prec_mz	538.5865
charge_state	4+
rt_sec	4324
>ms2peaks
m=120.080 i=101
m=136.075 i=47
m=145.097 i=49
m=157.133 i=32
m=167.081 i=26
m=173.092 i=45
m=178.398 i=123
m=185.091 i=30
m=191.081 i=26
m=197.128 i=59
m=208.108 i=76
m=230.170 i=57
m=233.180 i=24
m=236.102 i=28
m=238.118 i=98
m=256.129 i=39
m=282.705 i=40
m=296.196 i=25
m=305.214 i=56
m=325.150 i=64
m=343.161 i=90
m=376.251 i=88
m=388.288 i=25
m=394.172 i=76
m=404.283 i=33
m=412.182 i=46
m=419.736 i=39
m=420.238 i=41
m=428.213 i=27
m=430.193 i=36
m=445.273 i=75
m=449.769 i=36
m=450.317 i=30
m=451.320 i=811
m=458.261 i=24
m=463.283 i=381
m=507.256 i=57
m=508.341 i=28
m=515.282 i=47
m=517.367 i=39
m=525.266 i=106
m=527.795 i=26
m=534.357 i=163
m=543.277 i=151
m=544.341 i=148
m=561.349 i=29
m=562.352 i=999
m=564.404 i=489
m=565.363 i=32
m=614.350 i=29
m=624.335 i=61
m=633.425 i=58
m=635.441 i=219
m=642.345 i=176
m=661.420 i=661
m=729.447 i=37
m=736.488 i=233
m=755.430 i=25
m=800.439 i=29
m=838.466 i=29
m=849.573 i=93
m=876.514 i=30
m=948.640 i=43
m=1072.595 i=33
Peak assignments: 451.32 is y1 +K[TMTpro] | 564.40 is y2 +L | 282.71 is y2 2+ | 635.44 is y3 +A | 736.49 is y4 +T | 849.57 is y5 +I | 948.64 is y6 +V | 376.25 is b1 +[TMTpro]-A | 463.28 is b2 +S | 562.35 is b3 +V | 661.42 is b4 +V | 445.27 is b2-H2O | 544.34 is b3-H2O | 1072.60 is b9-H2O | 534.36 is a3 | 633.43 is a4 | 145.10 is int TA-CO | 167.08 is int PS-H2O | 173.09 is int TA | 185.09 is int PS | 197.13 is int VP | 238.12 is int PSA-H2O | 256.13 is int PSA | 296.20 is int VVP | 343.16 is int PSAS | 430.19 is int PSASS | 543.28 is int PSASSL | 305.21 is cleaved tag
Candidate: [TMTpro]-ASVVPSASSLVITALK[TMTpro]
Posterior probability: 99%
PTMs: a TMTpro tag on the N-terminus and a TMTpro tag on K16 | Chemical formula: C85[13C]14H173N19[15N]4O28 | Monoisotopic mass: 2150.3172 Da | Precursor error: -0.1 ppm | Explained intensity: 75% | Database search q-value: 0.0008 | Source protein: Large ribosomal subunit protein uL11A (RPL12A, P0CX53) | Position in protein: 71-86 | Observed mass: 2150.317 Da | Termini: one end was not made by the enzyme | Order taken from the database: P5-L10

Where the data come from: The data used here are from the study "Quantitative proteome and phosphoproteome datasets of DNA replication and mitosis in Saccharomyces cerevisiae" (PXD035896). Sample species: Saccharomyces cerevisiae. Sample details: strain: W303; material: cells; genotype: wild type; medium: YEPD (yeast extract, peptone, glucose); method: TMT isobaric labelling. Cleaved with trypsin. Frag. method: HCD.